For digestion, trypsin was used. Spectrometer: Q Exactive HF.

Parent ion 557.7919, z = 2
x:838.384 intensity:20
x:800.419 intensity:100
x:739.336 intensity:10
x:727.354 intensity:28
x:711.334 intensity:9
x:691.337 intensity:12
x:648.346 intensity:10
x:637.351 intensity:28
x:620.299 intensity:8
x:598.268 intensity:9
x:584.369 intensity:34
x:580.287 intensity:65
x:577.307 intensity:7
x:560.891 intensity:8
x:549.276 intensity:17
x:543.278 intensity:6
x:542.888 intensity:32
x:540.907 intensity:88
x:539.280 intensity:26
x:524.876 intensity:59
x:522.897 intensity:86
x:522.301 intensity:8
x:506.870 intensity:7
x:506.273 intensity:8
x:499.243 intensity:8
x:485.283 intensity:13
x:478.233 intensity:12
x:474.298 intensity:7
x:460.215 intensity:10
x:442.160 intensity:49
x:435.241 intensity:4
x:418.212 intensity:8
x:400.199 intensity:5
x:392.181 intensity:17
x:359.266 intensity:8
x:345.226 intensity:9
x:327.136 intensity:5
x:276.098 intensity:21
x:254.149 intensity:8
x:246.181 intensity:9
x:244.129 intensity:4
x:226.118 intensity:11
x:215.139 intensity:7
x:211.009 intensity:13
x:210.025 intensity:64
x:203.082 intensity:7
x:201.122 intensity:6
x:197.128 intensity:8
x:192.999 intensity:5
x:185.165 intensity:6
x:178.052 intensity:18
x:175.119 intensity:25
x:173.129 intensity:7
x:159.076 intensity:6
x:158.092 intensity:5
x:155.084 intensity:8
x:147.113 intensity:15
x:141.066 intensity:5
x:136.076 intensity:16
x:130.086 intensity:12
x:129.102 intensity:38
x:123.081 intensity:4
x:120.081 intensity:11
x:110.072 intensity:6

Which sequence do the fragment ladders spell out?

Since the precursor at m/z 557.7919 has charge 2+, its neutral mass is 1113.569 Da.

Start at 19.018 (water plus a proton) and follow the y series from the C-terminus:
y1 147.113: +128.095 = K
y2 246.181: +99.068 = V
y3 359.266: +113.085 = L/I
y4 474.298: +115.032 = D
y5 637.351: +163.053 = Y
y6 800.419: +163.068 = Y
The whole peptide (MH+) lies 314.16 above the last y ion, matching perhaps K + W, or Q + W (order unknown)

Together the steps give <314.16>YYDLVK, with each open stretch written as its mass. L is written for L/I.

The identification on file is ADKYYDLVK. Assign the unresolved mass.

The gap of 314.16 is ADK, calculated 314.159.
Its calculated mass is 1113.571 Da, and the precursor gives 1113.569.

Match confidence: confident
Fragment assignments:
147.113: y(1)
246.181: y(2)
359.266: y(3)
474.298: y(4)
637.351: y(5)
800.419: y(6)
478.233: b(4)
129.102: y(1)-H2O
130.086: y(1)-NH3
460.215: b(4)-H2O
159.076: a(2)
549.276: prec-NH3++
392.181: int YDL
442.160: int YYD
136.076: Y immonium